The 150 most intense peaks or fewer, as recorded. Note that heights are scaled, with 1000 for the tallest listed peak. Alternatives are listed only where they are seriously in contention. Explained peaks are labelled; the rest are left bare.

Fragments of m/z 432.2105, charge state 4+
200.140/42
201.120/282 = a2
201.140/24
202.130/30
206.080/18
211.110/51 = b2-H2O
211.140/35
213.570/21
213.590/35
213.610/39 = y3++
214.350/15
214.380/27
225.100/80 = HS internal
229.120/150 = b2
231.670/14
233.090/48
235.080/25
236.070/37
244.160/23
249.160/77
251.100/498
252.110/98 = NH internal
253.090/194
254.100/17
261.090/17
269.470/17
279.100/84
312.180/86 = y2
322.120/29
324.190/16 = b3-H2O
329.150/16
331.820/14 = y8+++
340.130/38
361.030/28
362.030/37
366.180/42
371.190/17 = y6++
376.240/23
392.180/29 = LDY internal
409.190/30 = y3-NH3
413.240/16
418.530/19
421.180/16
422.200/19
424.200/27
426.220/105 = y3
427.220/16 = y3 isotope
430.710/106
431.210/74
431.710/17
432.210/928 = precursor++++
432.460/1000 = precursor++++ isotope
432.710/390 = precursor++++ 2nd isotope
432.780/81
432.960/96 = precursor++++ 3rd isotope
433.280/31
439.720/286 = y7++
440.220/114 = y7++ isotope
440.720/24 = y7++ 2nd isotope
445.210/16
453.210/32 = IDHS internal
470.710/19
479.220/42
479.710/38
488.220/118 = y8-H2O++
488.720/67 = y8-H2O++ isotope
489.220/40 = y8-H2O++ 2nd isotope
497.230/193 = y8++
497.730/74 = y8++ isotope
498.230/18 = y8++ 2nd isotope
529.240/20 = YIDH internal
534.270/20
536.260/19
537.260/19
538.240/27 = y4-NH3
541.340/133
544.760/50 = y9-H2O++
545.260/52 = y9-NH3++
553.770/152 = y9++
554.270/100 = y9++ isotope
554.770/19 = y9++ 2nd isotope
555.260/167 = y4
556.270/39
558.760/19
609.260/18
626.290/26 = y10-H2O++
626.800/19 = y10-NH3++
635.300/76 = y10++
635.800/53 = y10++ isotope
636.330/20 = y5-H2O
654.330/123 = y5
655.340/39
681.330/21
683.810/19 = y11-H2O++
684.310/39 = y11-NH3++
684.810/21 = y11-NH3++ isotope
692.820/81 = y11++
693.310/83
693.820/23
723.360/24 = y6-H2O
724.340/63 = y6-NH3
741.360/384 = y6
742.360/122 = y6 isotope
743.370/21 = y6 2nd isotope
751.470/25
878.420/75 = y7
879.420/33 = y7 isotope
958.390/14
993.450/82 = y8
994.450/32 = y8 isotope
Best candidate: EVLDYIDHSVENHR 99%
Molecular formula: C74H112N22O26; Monoisotopic mass: 1724.8118 Da; Cleavages seen: 11 of 13; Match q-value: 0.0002; Protein: Cytochrome P450 2B3 (Cyp2b3, P13107); Position in protein: 240-253; Protein's organism: Rattus norvegicus; Neutral mass: 1724.813 Da; Residues whose order the peaks leave open: E1-V2, H13-R14

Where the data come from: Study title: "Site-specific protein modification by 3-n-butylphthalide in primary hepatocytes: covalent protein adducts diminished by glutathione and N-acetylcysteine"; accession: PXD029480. The sample was prepared from Rattus norvegicus. Protease for the digest: trypsin. Recorded on Q Exactive HF-X.